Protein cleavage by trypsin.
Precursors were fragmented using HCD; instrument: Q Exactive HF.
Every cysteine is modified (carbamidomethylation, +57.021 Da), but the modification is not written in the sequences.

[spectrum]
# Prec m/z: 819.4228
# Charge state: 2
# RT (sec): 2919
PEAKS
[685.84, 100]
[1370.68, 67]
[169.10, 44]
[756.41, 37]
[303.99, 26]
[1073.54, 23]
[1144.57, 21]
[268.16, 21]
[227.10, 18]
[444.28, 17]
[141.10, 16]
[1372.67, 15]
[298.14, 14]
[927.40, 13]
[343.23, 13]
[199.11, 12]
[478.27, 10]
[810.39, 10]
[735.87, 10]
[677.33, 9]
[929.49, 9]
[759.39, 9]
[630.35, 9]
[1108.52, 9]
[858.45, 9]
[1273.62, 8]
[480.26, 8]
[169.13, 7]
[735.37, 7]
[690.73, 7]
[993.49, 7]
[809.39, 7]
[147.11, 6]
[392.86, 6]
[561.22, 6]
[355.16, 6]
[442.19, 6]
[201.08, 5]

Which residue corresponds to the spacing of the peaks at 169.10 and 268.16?
Taking the difference yields 99.06, in agreement with valine (V), residue mass 99.07.

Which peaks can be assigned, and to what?
141.10: a2
147.11: y1
169.10: b2
199.11: internal TP
201.08: internal EA
227.10: internal PE
268.16: b3
298.14: internal PEA
343.23: y3
442.19: internal PEAGS
444.28: y4
630.35: y6
677.33: y14-NH3²⁺
685.84: y14²⁺
735.37: y15²⁺
735.87: y15²⁺ 13C
759.39: y7
858.45: y8
929.49: y9
1073.54: y11
1144.57: y12
1273.62: y13
1370.68: y14

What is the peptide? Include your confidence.
APVPEAGSAVEADTPVK 0.99